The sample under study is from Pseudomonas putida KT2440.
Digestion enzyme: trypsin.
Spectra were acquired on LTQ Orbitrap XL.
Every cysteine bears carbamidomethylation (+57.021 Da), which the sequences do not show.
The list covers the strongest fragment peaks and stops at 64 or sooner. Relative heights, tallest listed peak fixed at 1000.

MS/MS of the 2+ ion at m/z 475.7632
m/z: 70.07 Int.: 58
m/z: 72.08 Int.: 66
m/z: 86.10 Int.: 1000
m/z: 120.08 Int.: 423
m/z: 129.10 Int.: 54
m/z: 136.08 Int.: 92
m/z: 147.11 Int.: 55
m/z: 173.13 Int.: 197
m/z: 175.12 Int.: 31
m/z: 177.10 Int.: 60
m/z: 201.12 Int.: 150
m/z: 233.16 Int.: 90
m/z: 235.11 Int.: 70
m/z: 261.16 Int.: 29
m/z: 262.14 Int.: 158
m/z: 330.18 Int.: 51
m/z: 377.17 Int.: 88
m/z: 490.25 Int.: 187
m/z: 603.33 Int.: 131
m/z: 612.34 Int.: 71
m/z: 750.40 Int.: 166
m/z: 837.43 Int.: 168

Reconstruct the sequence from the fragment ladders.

The neutral mass is 949.512 Da for the 2+ precursor at m/z 475.7632.

y-ion series, C-terminus onward, starting at 19.018 (water plus a proton):
y1 147.11: +128.09 = K
y2 262.14: +115.03 = D
y3 377.17: +115.03 = D
y4 490.25: +113.08 = L/I
y5 603.33: +113.08 = L/I
y6 750.40: +147.07 = F
y7 837.43: +87.03 = S
The whole peptide (MH+) lies 113.09 above the last y ion, matching L/I

The peptide matched here is LSFILDDK; its mass is calculated as 949.512 Da. These steps cannot tell L from I.

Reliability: confident
Assignments: {"86.10": "imm(L/I)", "120.08": "imm(F)", "129.10": "y1-H2O", "147.11": "y1", "173.13": "a2", "201.12": "b2", "233.16": "int FI-CO", "235.11": "int SF", "261.16": "int FI", "262.14": "y2", "330.18": "b3-H2O", "377.17": "y3", "490.25": "y4", "603.33": "y5", "750.40": "y6", "837.43": "y7"}